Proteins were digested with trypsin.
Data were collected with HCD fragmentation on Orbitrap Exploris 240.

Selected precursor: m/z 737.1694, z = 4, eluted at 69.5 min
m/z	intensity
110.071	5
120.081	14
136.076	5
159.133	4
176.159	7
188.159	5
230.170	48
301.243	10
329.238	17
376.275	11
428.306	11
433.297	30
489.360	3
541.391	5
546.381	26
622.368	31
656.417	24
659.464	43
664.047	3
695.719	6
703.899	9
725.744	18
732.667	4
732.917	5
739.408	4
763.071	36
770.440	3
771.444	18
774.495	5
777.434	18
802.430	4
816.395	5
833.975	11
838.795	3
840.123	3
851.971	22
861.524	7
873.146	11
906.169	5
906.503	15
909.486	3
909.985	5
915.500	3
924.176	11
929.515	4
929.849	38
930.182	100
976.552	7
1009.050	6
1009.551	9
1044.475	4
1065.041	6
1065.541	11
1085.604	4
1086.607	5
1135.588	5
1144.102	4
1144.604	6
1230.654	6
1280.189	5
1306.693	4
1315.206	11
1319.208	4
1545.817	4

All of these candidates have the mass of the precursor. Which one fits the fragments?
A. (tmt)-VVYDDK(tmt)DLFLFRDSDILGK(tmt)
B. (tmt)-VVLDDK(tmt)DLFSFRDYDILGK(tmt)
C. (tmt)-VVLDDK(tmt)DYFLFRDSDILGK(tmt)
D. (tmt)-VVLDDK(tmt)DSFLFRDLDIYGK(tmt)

Option C. How many b and y ions does each candidate match? 19 for A, 20 for B, 26 for C and 15 for D.

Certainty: 0.99
Fragment matches: 120.081 (immonium F) | 136.076 (immonium Y) | 230.170 (whole tag) | 301.243 (a(1)) | 329.238 (b(1)) | 376.275 (y(1)) | 428.306 (b(2)) | 433.297 (y(2)) | 541.391 (b(3)) | 546.381 (y(3)) | 622.368 (b(7)++) | 656.417 (b(4)) | 659.464 (y(4)) | 695.719 (b(13)+++) | 703.899 (b(8)++) | 725.744 (y(14)+++) | 732.667 (prec-H2O++++) | 732.917 (prec-NH3++++) | 763.071 (b(15)+++) | 770.440 (y(11)++) | 771.444 (b(5)) | 774.495 (y(5)) | 777.434 (b(9)++) | 802.430 (y(16)+++) | 833.975 (b(10)++) | 840.123 (y(17)+++) | 851.971 (y(12)++) | 861.524 (y(6)) | 873.146 (y(18)+++) | 909.486 (y(13)++) | 909.985 (y(13)++ iso1) | 976.552 (y(7)) | 1135.588 (b(15)-NH3++) | 1144.102 (b(15)++) | 1144.604 (b(15)++ iso1)